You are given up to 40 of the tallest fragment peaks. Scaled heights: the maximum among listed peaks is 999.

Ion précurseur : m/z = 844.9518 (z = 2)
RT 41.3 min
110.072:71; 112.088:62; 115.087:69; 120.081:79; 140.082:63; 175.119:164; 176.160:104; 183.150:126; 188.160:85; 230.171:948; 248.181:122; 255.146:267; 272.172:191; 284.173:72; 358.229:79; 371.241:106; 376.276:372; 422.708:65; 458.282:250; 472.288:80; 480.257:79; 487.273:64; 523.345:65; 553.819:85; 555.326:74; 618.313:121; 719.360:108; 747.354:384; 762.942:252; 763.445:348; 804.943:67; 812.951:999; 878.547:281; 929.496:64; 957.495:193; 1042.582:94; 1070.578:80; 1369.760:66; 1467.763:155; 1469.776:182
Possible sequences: {"[TMT6plex]-K[Succinyl]C[Carbamidomethyl]EPIIM[Oxidation]TVPR": 0.90}
Chemical formula: C70[13C]4H126N17[15N]O22S2
Calculated monoisotopic mass: 1687.8840 Da
Precursor error: +3.0 ppm
Share of listed intensity explained: 63%
Bond coverage: 9 of 10
Peak assignments: precursor-CH4SO²⁺ at 812.951, intact tag at 230.171, b3 at 747.354, y8-CH4SO at 878.547, y2-NH3 at 255.146, b1 at 458.282, b5 at 957.495, y2 at 272.172, y1 at 175.119, b2 at 618.313, a3 at 719.360, y3 at 371.241, a6 at 1042.582, b6 at 1070.578, y4 at 472.288, y5-CH4SO at 555.326, a5 at 929.496, immonium R-NH3 at 112.088

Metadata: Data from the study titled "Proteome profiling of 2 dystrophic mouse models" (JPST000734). This sample is of Mus musculus origin. Conditions of this sample: strain: C57BL/6 background; material: tibialis anterior muscle; health: mixed: healthy and Duchenne muscular dystrophy models; time: 16 weeks of age; multiplexed genotypes: wild type, mdx, mdx52 (3 mice each); fraction: IEF fraction 53. The peptides result from digestion with trypsin. Tandem mass spectra were obtained on Q Exactive by means of HCD fragmentation.